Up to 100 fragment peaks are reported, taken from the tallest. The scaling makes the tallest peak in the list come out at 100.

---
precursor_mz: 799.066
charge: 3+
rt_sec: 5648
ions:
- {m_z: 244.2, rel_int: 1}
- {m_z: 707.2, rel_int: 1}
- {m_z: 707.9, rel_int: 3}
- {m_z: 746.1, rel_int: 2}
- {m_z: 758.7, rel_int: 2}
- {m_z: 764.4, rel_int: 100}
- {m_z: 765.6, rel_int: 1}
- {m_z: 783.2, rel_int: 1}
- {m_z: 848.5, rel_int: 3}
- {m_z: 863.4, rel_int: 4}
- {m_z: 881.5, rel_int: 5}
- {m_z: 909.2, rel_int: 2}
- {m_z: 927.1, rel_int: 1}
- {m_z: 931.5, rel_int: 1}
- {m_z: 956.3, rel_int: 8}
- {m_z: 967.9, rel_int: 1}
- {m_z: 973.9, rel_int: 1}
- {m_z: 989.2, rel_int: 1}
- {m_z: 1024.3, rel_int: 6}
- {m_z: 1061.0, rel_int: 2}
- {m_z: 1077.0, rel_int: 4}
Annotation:
244.2  y2 +PK
758.7  y13^2
881.5  b15^2
863.4  b7-NH3
Proposed sequence: NKMLDFMLEAVNNIKD[+57.0215]AM[+15.9949]PK
Conf.: less likely, 15%
Runners-up: NKMLDFMLEAVNNIK[+57.0215]DAM[+15.9949]PK - less likely, 10%; something else - more likely than not, 75%
These differ only in where the modification sits.

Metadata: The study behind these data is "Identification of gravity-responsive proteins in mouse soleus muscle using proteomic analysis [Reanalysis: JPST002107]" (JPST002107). Species of origin: Mus musculus. The sample: strain: C57BL/6J; material: soleus muscle; treatment: hypergravity. Proteins were cut into peptides with trypsin. Acquired on LTQ Orbitrap Elite. MS2 resolution: low (0.5 m/z tolerance).